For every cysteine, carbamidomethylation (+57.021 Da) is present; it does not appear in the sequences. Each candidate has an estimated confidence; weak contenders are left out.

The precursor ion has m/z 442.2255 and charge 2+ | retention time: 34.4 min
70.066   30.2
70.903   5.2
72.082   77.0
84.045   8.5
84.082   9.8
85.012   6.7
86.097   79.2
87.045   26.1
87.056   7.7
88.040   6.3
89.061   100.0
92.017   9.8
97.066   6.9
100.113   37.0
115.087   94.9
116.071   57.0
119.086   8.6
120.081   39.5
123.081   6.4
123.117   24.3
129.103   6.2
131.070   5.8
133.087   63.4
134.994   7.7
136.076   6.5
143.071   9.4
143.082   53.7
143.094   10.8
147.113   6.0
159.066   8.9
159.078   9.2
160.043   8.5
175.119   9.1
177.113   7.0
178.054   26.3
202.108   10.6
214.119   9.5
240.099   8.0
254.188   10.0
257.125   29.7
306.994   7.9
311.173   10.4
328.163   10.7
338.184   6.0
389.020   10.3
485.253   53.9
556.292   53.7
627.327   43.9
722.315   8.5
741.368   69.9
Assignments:
y1: 175.119
y2: 338.184
y3: 485.253
y4: 556.292
y5: 627.327
y6: 741.368
b1: 143.082
b2: 257.125
b3: 328.163
b2-NH3: 240.099
a1: 115.087
immonium V: 72.082
immonium N: 87.056
immonium F: 120.081
immonium Y: 136.076
Best hit: [Carbamyl]-VNAAFYR
Est. probability: 85%
Other contenders: other [15%]
Modifications: carbamylation on the N-terminus | Formula: C40H58N12O11 | Error: +1.9 ppm | Bond coverage: 6 of 6 | Species: Homo sapiens | Precursor neutral mass: 882.436 Da

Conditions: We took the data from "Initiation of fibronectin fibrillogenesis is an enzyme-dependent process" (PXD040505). Sample origin: Homo sapiens. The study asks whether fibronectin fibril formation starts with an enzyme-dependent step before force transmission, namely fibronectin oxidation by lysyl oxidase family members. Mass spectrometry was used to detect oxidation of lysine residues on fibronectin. Proteins were digested with trypsin. Fragmentation = HCD.